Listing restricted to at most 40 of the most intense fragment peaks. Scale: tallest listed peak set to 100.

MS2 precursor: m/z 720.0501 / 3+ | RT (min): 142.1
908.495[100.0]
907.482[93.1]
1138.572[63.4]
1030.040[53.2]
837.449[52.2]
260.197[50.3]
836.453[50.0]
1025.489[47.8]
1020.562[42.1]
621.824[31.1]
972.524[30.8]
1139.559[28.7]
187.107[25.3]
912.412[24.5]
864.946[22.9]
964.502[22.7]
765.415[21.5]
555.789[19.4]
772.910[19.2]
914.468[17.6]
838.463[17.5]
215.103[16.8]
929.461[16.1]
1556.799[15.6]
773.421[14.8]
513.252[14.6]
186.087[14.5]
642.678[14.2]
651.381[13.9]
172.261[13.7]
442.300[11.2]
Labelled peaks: 260.197 y2+, 651.381 y5+, 765.415 y6+, 836.453 y7+, 907.482 y8+, 1020.562 y9+, 772.910 y13++, 908.495 y16++, 972.524 y17++, 1030.040 y18++, 215.103 b2+, 912.412 b8+, 1025.489 b9+, 1138.572 b10+, 187.107 a2+, 186.087 internal-QG, 837.449 y7+ iso1
Top hit: VDQGTLFELILAANYLDIK with a sodium ion in place of a proton (+21.982 Da) (unlocalised) (90%)
Protein: S-phase kinase-associated protein 1 (Skp1, G3H2C9); Residues: 95-113; Neutral mass: 2157.128 Da

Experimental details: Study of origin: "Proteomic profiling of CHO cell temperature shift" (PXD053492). This sample is of Cricetulus griseus origin. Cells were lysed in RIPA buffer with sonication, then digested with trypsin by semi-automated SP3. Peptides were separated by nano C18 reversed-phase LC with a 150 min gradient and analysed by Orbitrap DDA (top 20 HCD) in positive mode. Experimental condition: strain: CHO-K1 (monoclonal antibody producing); material: cells; medium: SFM-II; treatment: 37 °C (no shift). Proteolytic enzyme: trypsin. Mass spectrometer Orbitrap Eclipse, fragmentation HCD.